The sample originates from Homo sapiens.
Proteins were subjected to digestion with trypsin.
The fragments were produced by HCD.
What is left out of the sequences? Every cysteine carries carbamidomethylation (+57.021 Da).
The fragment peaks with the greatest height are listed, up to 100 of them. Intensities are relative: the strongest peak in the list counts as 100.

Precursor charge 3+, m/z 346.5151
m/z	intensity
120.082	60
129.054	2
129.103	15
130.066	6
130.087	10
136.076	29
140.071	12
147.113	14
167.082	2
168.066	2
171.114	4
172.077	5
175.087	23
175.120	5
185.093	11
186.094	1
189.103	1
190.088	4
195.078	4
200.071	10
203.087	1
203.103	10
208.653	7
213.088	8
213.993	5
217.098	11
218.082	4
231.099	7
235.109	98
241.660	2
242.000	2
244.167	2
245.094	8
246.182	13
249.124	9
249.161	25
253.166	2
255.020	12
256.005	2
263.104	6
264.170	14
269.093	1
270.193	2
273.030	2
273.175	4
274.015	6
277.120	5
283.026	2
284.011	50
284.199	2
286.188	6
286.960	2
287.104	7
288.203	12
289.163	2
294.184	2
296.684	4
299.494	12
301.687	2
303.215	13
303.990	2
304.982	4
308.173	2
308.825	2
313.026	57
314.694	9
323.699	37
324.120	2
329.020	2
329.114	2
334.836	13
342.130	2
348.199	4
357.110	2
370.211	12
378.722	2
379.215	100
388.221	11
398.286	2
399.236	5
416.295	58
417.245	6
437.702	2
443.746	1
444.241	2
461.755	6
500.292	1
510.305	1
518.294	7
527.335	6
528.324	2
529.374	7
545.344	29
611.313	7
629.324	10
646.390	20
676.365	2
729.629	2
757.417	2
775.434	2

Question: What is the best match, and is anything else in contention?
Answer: DFQ(deam)TELRK, 99%

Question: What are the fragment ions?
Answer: 379.215 (y(6)-H2O^2); 235.109 (a(2)); 120.082 (imm. F); 416.295 (y(3)); 323.699 (y(5)^2); 545.344 (y(4)); 646.390 (y(5)); 129.103 (y(1)-H2O); 147.113 (y(1)); 264.170 (y(4)-H2O^2); 303.215 (y(2)); 388.221 (y(6)^2); 203.103 (int Q(deam)T-CO); 130.087 (y(1)-NH3); 249.124 (int FQ(deam)-CO); 314.694 (y(5)-H2O^2); 213.088 (int Q(deam)T-H2O); 245.094 (b(2)-H2O); 208.653 (y(3)^2); 231.099 (int Q(deam)T); 263.104 (b(2)); 461.755 (y(7)^2); 286.188 (y(2)-NH3); 527.335 (y(4)-H2O); 399.236 (int ELR); 277.120 (int FQ(deam)); 273.175 (y(4)^2); 308.173 (y(7)^3); 775.434 (y(6)); 398.286 (y(3)-H2O); 270.193 (int LR); 437.702 (b(7)-NH3^2); 757.417 (y(6)-H2O)